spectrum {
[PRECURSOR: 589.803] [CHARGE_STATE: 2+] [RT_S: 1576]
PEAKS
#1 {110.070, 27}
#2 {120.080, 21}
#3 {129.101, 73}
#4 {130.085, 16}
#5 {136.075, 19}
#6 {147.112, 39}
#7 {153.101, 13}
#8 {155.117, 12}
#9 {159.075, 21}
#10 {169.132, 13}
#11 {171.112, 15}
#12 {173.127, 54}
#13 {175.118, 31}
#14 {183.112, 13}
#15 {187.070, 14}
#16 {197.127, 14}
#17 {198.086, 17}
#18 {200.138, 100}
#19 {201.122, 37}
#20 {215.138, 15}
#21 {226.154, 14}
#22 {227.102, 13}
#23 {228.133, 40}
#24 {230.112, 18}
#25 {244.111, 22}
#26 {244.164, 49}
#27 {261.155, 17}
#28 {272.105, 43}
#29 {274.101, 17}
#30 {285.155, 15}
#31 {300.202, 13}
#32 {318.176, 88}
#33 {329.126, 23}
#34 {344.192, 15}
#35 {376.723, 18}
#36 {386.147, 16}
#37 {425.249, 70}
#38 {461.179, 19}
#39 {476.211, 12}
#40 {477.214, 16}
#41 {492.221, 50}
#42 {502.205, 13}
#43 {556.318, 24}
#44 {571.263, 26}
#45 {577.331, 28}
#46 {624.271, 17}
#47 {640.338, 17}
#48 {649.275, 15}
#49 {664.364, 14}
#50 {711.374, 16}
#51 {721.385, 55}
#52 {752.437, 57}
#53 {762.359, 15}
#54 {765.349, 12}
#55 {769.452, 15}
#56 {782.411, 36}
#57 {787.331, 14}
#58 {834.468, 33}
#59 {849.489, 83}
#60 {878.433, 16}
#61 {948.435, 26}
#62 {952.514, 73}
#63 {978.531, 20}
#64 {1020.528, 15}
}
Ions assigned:
mz,ion
147.112,y1 +K
577.331,y5
664.364,y6 +S
721.385,y7 +G
834.468,y8 +L
1020.528,y10 +GE
159.075,b2 +AS
129.101,y1-H2O
130.085,y1-NH3
198.086,b3-H2O
136.075,immonium Y
Call: ASGELGSPYAVK (fairly confident, 90%)
Share of listed intensity explained: 18% | Backbone bonds with an ion: 6 of 11 | Protein's organism: Flavobacterium johnsoniae | Neutral mass: 1177.591 Da | Order not shown by the fragments: A1-S2, G3-E4, P8-V11
Apparently also in the isolation window: NIGIAAHIDAGK (2+, m/z 590.32): b2 228.133, b3 285.155, y6 640.338, y7 711.374, y8 782.411, y10 952.514

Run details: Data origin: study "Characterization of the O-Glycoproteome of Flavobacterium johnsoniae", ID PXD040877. Taxon: Flavobacterium johnsoniae UW101. Recorded for this sample: strain: UW101; material: soluble fraction; extract: SDS-PAGE gel bands, trypsin digest. The proteins had been digested by trypsin. Acquisition instrument: Orbitrap Fusion Lumos.